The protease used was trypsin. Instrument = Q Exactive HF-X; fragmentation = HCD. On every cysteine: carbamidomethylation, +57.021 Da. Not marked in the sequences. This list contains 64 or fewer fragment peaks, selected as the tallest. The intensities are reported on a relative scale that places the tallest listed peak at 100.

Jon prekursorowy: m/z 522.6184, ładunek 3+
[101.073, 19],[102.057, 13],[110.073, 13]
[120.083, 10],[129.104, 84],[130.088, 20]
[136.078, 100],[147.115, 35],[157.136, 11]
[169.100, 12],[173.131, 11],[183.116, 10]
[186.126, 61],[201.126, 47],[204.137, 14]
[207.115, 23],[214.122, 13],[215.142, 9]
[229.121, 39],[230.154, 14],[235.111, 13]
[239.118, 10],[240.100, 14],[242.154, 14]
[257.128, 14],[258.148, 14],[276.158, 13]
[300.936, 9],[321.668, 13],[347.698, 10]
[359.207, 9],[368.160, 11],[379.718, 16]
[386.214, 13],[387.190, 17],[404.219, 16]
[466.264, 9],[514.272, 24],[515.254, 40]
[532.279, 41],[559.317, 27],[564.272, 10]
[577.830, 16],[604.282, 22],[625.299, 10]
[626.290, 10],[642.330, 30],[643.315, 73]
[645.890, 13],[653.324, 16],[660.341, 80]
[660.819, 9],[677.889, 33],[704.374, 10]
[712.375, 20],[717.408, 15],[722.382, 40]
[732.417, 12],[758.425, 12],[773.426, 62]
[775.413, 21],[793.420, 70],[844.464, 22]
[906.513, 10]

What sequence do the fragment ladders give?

Precursor m/z 522.6184, charge 3+, neutral mass 1564.833 Da.

From the C-terminus, the y series, with water plus one proton (19.018) as its origin:
y1 147.115: +128.097 = K
y2 276.158: +129.043 = E
y3 404.219: +128.061 = Q
y4 532.279: +128.060 = Q
y5 660.341: +128.062 = Q
y6 773.426: +113.085 = L/I
y7 844.464: +71.038 = A
How far from the last y ion to MH+? 721.38 = an unread stretch

b ladder, read from the N-terminal end, beginning with a proton (1.007):
b2 230.154: +229.147 = possibly K + T
b 559.317: +329.163 = an unread stretch
b 722.382: +163.065 = Y
b 793.420: +71.038 = A
b 906.513: +113.093 = L/I

From these steps alone: [229.147 Da][329.163 Da]YALQQQEK. Leu and Ile weigh the same, so both are written L.

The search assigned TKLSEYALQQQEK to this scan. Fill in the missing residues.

TK accounts for the 229.147 gap (calc. 229.143).
LSE accounts for the 329.163 gap (calc. 329.159).
The peptide's calculated mass is 1564.810 Da.

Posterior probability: 0.99
Labelled peaks:
147.115,y1
276.158,y2
404.219,y3
532.279,y4
660.341,y5
773.426,y6
844.464,y7
230.154,b2
559.317,b5
722.382,b6
793.420,b7
906.513,b8
129.104,y1-18
130.088,y1-17
258.148,y2-18
387.190,y3-17
514.272,y4-18
515.254,y4-17
642.330,y5-18
643.315,y5-17
321.668,y5-18^2+
704.374,b6-18
775.413,b7-18
173.131,int(LS-28)
183.116,int(LS-18)
201.126,int(LS)
207.115,int(YA-28)
235.111,int(YA)
242.154,int(LQ)
257.128,int(QQ)
101.073,Q immonium
102.057,E immonium
136.078,Y immonium